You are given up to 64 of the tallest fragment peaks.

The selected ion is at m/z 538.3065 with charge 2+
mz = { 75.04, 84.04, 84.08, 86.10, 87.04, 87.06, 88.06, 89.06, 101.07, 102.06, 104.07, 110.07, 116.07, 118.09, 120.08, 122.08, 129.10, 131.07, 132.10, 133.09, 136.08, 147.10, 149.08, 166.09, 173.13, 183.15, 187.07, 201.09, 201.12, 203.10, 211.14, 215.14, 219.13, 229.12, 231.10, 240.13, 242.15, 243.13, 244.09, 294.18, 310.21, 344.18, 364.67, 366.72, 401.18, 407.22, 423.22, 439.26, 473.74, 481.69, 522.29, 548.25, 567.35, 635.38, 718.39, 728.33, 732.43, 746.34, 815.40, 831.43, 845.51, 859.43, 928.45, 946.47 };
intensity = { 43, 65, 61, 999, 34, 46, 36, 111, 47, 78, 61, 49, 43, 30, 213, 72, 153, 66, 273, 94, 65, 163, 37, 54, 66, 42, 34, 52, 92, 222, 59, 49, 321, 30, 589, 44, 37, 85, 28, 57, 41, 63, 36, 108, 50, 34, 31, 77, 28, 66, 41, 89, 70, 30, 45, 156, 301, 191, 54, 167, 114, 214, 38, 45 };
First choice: TELPLVEKF (0.99)
Molecular formula: C51H82N10O15
Mass error: +2.2 ppm
Matched intensity: 53%
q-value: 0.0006
Source protein: AP-4 complex subunit epsilon-1 (AP4E1, Q9UPM8)
Location: 859-867
Species: Homo sapiens
Observed mass: 1074.598 Da
Identified fragments: 166.09 = y1, 294.18 = y2, 423.22 = y3, 522.29 = y4, 635.38 = y5, 732.43 = y6, 366.72 = y6^2, 845.51 = y7, 231.10 = b2, 344.18 = b3, 203.10 = a2, 183.15 = LP-CO internal, 201.12 = VE-CO internal, 211.14 = LP internal, 215.14 = EL-CO internal, 229.12 = VE internal, 243.13 = EL internal, 310.21 = PLV internal, 439.26 = PLVE internal, 567.35 = PLVEK internal, 84.04 = imm. E-H2O, 84.08 = imm. K-NH3, 86.10 = imm. L/I, 102.06 = imm. E, 120.08 = imm. F

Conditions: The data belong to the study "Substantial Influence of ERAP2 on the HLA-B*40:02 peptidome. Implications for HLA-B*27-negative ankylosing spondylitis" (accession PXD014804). The sample originates from Homo sapiens. Conditions of this sample: strain: HMy2.C1R transfected with HLA-B*40:02; material: B lymphoblastoid cells; extract: HLA class I-bound peptides (W6/32 immunoaffinity, acid elution). No protease was added before measurement. The mass spectrometer used was Q Exactive, with HCD as the fragmentation method.